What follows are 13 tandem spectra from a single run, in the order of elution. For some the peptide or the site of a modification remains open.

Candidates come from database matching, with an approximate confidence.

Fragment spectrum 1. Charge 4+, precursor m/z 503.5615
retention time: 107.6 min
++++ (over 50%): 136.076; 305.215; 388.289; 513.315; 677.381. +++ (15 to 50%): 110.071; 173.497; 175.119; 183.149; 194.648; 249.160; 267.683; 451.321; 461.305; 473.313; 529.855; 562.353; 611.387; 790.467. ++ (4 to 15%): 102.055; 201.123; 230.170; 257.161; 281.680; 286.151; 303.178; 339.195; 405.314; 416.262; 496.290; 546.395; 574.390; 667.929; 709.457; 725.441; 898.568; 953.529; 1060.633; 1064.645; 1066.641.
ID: K(tmtpro)EDLYLK(tmtpro)PIQR (prob. 98%)
Explained intensity: 68%; Cleavages seen: 9 of 10; Organism: Mus musculus; Measured neutral mass: 2010.217 Da
Matched peaks: y_1 = 175.119; y_2 = 303.178; y_3 = 416.262; y_4 = 513.315; y_4²⁺ = 257.161; y_5²⁺ = 473.313; y_6²⁺ = 529.855; y_7²⁺ = 611.387; y_8²⁺ = 667.929; y_9²⁺ = 725.441; b_2 = 562.353; b_2²⁺ = 281.680; b_3 = 677.381; b_3²⁺ = 339.195; b_4 = 790.467; b_5 = 953.529; y_2-NH3 = 286.151; y_4-NH3 = 496.290; a_1 = 405.314; int. LK(tmtpro) = 546.395; int. YLK(tmtpro) = 709.457; immonium E = 102.055; immonium Y = 136.076; intact tag = 305.215

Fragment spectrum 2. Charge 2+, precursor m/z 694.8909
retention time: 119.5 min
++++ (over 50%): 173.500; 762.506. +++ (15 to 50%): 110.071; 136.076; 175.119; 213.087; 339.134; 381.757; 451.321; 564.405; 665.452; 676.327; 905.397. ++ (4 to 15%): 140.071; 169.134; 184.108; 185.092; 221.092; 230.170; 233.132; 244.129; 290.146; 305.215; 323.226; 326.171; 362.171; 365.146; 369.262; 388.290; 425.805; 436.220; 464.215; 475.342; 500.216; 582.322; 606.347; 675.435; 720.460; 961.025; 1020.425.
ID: YGVSGYPTLK(tmtpro) (prob. 99%)
Explained intensity: 40%; Cleavages seen: 6 of 9; Organism: Mus musculus; Measured neutral mass: 1387.767 Da
Matched peaks: y_1 = 451.321; y_2 = 564.405; y_3 = 665.452; y_4 = 762.506; b_2 = 221.092; b_5 = 464.215; a_5 = 436.220; int. GVS = 244.129; int. YPT = 362.171; immonium Y = 136.076; intact tag = 305.215

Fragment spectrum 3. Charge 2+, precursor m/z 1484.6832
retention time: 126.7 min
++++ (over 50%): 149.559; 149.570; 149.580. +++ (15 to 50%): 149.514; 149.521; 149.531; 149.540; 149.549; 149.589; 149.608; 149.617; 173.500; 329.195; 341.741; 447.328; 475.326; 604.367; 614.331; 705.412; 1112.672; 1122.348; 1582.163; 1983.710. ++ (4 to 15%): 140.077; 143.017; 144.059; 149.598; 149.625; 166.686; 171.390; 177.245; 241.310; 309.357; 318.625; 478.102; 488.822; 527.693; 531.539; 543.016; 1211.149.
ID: (tmtpro)-GIETPQC(cam)DQSTGQC(cam)VC(cam)VEGVEGPR via the M+1 peak (prob. 55%)
Measured neutral mass: 2967.352 Da (M+1 peak)
Matched peaks: y_3 = 329.195; y_6 = 614.331; b_2 = 475.326; b_3 = 604.367; b_4 = 705.412; a_2 = 447.328

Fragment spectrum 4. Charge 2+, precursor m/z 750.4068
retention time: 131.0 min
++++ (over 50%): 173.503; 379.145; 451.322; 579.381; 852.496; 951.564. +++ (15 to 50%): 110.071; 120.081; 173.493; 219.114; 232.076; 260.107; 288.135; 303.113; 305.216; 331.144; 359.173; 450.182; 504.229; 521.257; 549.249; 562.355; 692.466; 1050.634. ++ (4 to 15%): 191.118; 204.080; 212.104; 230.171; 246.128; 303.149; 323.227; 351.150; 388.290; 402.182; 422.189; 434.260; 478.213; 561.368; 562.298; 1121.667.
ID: FAC(cam)AVVC(cam)IQK(tmtpro) (prob. 99%)
Explained intensity: 75%; Cleavages seen: 8 of 9; Organism: Mus musculus; Measured neutral mass: 1498.799 Da
Matched peaks: y_1 = 451.322; y_2 = 579.381; y_3 = 692.466; y_4 = 852.496; y_5 = 951.564; y_6 = 1050.634; y_7 = 1121.667; b_2 = 219.114; b_3 = 379.145; b_4 = 450.182; b_5 = 549.249; y_2-H2O = 561.368; y_2-NH3 = 562.355; a_2 = 191.118; a_3 = 351.150; a_4 = 422.189; a_5 = 521.257; int. AC(cam)-CO = 204.080; int. AC(cam) = 232.076; int. VC(cam) = 260.107; int. AC(cam)A = 303.113; int. C(cam)AV = 331.144; int. C(cam)IQ = 402.182; immonium F = 120.081; intact tag = 305.216

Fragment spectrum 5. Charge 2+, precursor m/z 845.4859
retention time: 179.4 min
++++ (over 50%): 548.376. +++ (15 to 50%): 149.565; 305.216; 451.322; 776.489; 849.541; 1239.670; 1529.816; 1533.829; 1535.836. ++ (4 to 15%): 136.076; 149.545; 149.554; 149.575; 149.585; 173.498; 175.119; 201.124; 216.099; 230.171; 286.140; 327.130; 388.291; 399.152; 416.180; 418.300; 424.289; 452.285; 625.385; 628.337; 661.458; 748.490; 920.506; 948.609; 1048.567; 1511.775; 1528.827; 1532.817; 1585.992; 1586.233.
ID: (tmtpro)-LGFITNN(deam)SSK(tmtpro) (prob. 20%); else (tmtpro)-LGFITN(deam)NSSK(tmtpro) (prob. 5%)
Measured neutral mass: 1688.957 Da
Matched peaks, taking the likeliest candidate: y_1 = 451.322; y_3 = 625.385; b_1 = 418.300; b_9 = 1239.670; y_9-NH3²⁺ = 628.337; b_7-NH3 = 1048.567; intact tag = 305.216

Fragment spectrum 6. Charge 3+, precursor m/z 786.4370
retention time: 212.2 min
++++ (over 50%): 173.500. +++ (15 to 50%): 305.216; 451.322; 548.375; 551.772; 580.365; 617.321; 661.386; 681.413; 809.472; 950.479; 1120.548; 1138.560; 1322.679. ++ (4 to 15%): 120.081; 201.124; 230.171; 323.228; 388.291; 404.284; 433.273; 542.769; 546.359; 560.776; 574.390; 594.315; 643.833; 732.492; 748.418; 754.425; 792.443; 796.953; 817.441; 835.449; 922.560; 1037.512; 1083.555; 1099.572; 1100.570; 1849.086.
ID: (tmtpro)-QLDSSN(deam)STIAILQTEK(tmtpro) (prob. 99%)
Explained intensity: 49%; Cleavages seen: 14 of 15; Organism: Mus musculus; Measured neutral mass: 2356.289 Da
Matched peaks: y_1 = 451.322; y_2 = 580.365; y_3 = 681.413; y_4 = 809.472; y_5 = 922.560; b_1 = 433.273; b_2 = 546.359; b_3 = 661.386; b_4 = 748.418; b_5 = 835.449; b_6 = 950.479; b_7 = 1037.512; b_8 = 1138.560; b_10 = 1322.679; y_4-NH3 = 792.443; b_5-H2O = 817.441; b_8-H2O = 1120.548; intact tag = 305.216

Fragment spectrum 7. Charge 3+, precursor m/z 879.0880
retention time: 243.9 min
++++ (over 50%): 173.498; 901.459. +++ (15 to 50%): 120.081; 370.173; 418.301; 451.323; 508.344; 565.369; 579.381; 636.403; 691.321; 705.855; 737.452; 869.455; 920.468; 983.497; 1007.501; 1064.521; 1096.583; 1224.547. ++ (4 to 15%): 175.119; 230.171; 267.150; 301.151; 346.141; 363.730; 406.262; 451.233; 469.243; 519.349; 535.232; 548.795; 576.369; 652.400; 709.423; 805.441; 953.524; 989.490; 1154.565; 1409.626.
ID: (tmtpro)-IFSGC(cam)NIENAC(cam)YPLGVC(cam)AER via the M+1 peak (prob. 99%)
Explained intensity: 43%; Cleavages seen: 14 of 19; Organism: Mus musculus; Measured neutral mass: 2634.242 Da (M+1 peak)
Matched peaks: y_1 = 175.119; y_4 = 535.232; y_6 = 691.321; y_8 = 901.459; y_8²⁺ = 451.233; y_9 = 1064.521; y_10 = 1224.547; y_12 = 1409.626; b_1 = 418.301; b_2 = 565.369; b_3 = 652.400; b_4 = 709.423; b_5 = 869.455; b_6 = 983.497; b_7 = 1096.583; immonium F = 120.081

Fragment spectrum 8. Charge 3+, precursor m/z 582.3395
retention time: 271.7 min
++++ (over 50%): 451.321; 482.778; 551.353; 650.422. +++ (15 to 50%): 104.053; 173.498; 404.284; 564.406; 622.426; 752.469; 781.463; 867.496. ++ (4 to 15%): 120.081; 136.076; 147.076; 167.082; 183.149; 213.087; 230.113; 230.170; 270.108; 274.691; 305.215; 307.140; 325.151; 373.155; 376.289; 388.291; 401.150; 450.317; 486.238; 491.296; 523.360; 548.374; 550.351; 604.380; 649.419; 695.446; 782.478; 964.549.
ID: (tmtpro)-VFVMPN(deam)GMLK(tmtpro) (prob. 99%)
Explained intensity: 79%; Cleavages seen: 9 of 9; Organism: Mus musculus; Measured neutral mass: 1743.997 Da
Matched peaks: y_1 = 451.321; y_2 = 564.406; y_3 = 695.446; y_4 = 752.469; y_5 = 867.496; y_6 = 964.549; y_6²⁺ = 482.778; b_1 = 404.284; b_2 = 551.353; b_3 = 650.422; b_4 = 781.463; a_1 = 376.289; a_2 = 523.360; a_3 = 622.426; int. PN(deam) = 213.087; int. PN(deam)G = 270.108; int. MPN(deam)G = 401.150; immonium M = 104.053; immonium F = 120.081; intact tag = 305.215

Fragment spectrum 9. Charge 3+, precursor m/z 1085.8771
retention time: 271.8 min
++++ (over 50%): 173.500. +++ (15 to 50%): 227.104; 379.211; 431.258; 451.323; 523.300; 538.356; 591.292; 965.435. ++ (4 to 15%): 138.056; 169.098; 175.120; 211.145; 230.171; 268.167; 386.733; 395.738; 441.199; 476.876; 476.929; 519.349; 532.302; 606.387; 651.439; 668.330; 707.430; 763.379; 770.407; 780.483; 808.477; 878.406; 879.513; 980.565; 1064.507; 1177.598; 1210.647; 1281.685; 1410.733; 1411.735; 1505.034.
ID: (tmtpro)-TISTTATTEAEPEVDNLLVSDATPDGFR via the M+1 peak (prob. 50%); else (tmtpro)-TISTTATTEAEPEVDN(deam)LLVSDATPDGFR (prob. 45%)
Organism: Mus musculus; Measured neutral mass: 3254.609 Da (M+1 peak)
Matched peaks, taking the likeliest candidate: y_1 = 175.120; y_3 = 379.211; y_5 = 591.292; y_7 = 763.379; y_8 = 878.406; y_9 = 965.435; y_10 = 1064.507; y_11 = 1177.598; b_2 = 519.349; b_3 = 606.387; b_4 = 707.430; b_5 = 808.477; b_6 = 879.513; b_7 = 980.565; b_9 = 1210.647; b_10 = 1281.685; b_11 = 1410.733; a_5 = 780.483; int. PEVD = 441.199; int. PEVDNL = 668.330; b_11 isotope = 1411.735

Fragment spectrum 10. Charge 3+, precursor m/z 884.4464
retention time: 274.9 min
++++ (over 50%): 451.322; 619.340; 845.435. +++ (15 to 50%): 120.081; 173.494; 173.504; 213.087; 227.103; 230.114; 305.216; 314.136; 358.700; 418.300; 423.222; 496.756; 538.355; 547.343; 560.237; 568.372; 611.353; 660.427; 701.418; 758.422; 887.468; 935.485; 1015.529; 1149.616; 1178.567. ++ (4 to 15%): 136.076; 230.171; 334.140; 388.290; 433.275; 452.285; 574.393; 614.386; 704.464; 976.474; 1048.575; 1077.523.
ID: (tmtpro)-QADPEFADMINVQEFC(cam)K(tmtpro) via the M+1 peak (prob. 98%)
Explained intensity: 54%; Cleavages seen: 9 of 16; Organism: Mus musculus; Measured neutral mass: 2650.317 Da (M+1 peak)
Matched peaks: y_1 = 451.322; y_2 = 611.353; y_3 = 758.422; y_4 = 887.468; y_5 = 1015.529; b_1 = 433.275; b_3 = 619.340; b_5 = 845.435; b_8 = 1178.567; int. DP = 213.087; int. PE = 227.103; int. FAD = 334.140; int. PEFAD = 560.237; immonium F = 120.081; intact tag = 305.216

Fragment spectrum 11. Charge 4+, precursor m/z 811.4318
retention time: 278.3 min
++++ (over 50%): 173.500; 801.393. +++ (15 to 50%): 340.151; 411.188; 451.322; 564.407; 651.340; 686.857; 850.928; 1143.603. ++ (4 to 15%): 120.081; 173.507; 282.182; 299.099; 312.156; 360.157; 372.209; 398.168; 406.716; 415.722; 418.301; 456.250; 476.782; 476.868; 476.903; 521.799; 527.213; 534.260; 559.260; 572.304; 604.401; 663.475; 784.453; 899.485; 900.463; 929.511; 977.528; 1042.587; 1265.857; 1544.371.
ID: (tmtpro)-ETAHSVLGSDANDVVVTVPFDFGEK(tmtpro) via the M+1 peak (prob. 99%)
Explained intensity: 50%; Cleavages seen: 13 of 24; Organism: Mus musculus; Measured neutral mass: 3241.698 Da (M+1 peak)
Matched peaks: y_1 = 451.322; y_4 = 784.453; y_5 = 899.485; y_7 = 1143.603; y_7²⁺ = 572.304; b_4²⁺ = 372.209; b_5²⁺ = 415.722; b_6 = 929.511; b_7 = 1042.587; b_7²⁺ = 521.799; b_10²⁺ = 651.340; b_11²⁺ = 686.857; b_13²⁺ = 801.393; b_14²⁺ = 850.928; b_15²⁺ = 900.463; b_5-H2O²⁺ = 406.716; b_6-H2O²⁺ = 456.250; int. PFD = 360.157; immonium F = 120.081

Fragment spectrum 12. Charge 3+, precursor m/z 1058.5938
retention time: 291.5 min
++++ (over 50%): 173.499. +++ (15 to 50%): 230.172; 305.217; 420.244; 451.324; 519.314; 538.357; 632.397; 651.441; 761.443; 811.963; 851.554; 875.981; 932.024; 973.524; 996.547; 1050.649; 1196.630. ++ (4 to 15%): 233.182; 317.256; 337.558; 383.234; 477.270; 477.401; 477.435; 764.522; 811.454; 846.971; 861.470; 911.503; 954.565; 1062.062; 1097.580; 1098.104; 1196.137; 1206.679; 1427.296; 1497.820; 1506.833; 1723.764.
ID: (tmtpro)-DVLEPDK(tmtpro)SEAGLEMAQSILSK(tmtpro) via the M+1 peak (prob. 99%)
Explained intensity: 64%; Cleavages seen: 16 of 20; Organism: Mus musculus; Measured neutral mass: 3172.760 Da (M+1 peak)
Matched peaks: y_1 = 451.324; y_2 = 538.357; y_3 = 651.441; y_4 = 764.522; y_5 = 851.554; y_7 = 1050.649; y_17²⁺ = 1206.679; b_1 = 420.244; b_2 = 519.314; b_3 = 632.397; b_4 = 761.443; b_6 = 973.524; b_9²⁺ = 811.454; b_10²⁺ = 846.971; b_12²⁺ = 932.024; b_13²⁺ = 996.547; b_14²⁺ = 1062.062; b_15²⁺ = 1097.580; y_14-NH3²⁺ = 875.981; b_17-H2O²⁺ = 1196.137; b_17-NH3²⁺ = 1196.630; int. PDK(tmtpro)SE = 861.470; intact tag = 305.217

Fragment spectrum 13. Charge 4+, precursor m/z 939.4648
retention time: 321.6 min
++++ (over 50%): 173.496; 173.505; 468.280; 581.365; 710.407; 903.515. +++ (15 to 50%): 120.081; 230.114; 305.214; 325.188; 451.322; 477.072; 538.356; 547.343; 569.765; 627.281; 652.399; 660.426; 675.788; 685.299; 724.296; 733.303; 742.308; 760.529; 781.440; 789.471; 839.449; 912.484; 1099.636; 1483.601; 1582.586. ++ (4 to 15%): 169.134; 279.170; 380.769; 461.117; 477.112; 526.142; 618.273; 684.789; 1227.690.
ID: (tmtpro)-ELLENPVQPINDM(ox)SYFGC(cam)LDSVMENSK(tmtpro) via the M+1 peak (prob. 80%); else (tmtpro)-ELLENPVQP(ox)INDMSYFGC(cam)LDSVMENSK(tmtpro) via the M+1 peak (prob. 5%)
Organism: Mus musculus; Measured neutral mass: 3753.830 Da (M+1 peak)
Matched peaks, taking the likeliest candidate: y_1 = 451.322; y_2 = 538.356; y_3 = 652.399; y_4 = 781.440; y_5 = 912.484; b_2 = 547.343; b_3 = 660.426; b_4 = 789.471; b_5 = 903.515; b_7 = 1099.636; b_8 = 1227.690; int. PVQ = 325.188; immonium F = 120.081; intact tag = 305.214

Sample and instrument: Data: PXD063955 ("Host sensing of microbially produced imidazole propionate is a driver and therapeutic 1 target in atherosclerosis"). The sample was obtained from Mus musculus. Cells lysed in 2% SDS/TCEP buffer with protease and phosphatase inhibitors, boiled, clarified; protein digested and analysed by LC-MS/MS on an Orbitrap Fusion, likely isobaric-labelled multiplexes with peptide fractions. The proteins were cleaved with trypsin. Recorded with HCD fragmentation (instrument: Orbitrap Fusion).